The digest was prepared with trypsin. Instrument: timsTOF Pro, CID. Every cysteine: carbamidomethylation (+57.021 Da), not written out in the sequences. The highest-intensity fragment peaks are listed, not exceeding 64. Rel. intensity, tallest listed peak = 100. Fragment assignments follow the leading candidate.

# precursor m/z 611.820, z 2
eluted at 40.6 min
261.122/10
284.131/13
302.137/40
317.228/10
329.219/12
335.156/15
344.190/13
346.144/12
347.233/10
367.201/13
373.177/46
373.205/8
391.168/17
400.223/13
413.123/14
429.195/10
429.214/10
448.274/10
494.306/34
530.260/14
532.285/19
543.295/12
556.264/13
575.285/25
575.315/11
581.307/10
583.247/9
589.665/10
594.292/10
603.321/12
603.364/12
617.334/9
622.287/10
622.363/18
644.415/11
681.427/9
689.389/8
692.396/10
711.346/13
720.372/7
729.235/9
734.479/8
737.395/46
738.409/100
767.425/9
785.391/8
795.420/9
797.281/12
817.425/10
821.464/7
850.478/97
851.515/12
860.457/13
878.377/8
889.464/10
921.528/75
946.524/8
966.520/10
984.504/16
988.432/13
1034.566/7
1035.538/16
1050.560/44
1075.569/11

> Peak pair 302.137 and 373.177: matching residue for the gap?
Gap of 71.040 observed, consistent with residue mass 71.037 for alanine (A).

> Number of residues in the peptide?
Its length is 11 residues.

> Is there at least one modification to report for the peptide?
No modifications to list.

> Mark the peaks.
284.131 is b3-H2O | 302.137 is b3 | 329.219 is y3-H2O | 347.233 is y3 | 373.177 is b4 | 391.168 is int DQF | 494.306 is y4 | 603.321 is parent-NH3²⁺ | 622.363 is y5 | 711.346 is b7-H2O | 720.372 is y6-NH3 | 737.395 is y6 | 850.478 is y7 | 921.528 is y8 | 1050.560 is y9

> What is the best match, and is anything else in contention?
  TAEAIDQFLSK, probability 0.99

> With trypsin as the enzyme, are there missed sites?
No missed cleavages.